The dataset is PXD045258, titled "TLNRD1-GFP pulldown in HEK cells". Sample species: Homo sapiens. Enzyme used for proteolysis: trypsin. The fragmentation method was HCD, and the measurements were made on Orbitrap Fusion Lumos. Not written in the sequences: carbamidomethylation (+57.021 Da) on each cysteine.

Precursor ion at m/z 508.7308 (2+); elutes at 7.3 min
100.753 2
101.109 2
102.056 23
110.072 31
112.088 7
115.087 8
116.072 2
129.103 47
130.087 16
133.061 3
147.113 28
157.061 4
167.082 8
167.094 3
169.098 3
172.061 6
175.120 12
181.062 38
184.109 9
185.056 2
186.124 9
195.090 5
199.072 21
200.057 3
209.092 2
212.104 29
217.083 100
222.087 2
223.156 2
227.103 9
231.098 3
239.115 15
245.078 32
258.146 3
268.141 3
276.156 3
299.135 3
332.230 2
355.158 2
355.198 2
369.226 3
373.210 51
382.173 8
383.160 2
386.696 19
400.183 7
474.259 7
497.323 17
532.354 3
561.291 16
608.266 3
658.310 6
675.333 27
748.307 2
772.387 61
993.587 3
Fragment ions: y1 +K at 147.113, y2 +E at 276.156, y3 +P at 373.210, y4 +T at 474.259, y5 +S at 561.291, y6 +N at 675.333, y7 +P at 772.387, y7²⁺ at 386.696, b2 +DE at 245.078, y1-H2O at 129.103, y1-NH3 at 130.087, y2-H2O at 258.146, y3-H2O at 355.198, y6-NH3 at 658.310, a2 at 217.083, int. PN-CO at 184.109, int. EP-H2O at 209.092, int. PN at 212.104, int. EP at 227.103, int. PNS at 299.135, int. PNST at 400.183, immonium K at 101.109, immonium E at 102.056
Peptide: DEPNSTPEK
Match probability: 99%
Formula: C41H65N11O19 | Monoisotopic mass: 1015.4458 Da | Matched intensity: 68% | Backbone bonds with an ion: 7 of 8 | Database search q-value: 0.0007 | Organism: Homo sapiens | Observed mass: 1015.447 Da | Order taken from the database: D1-E2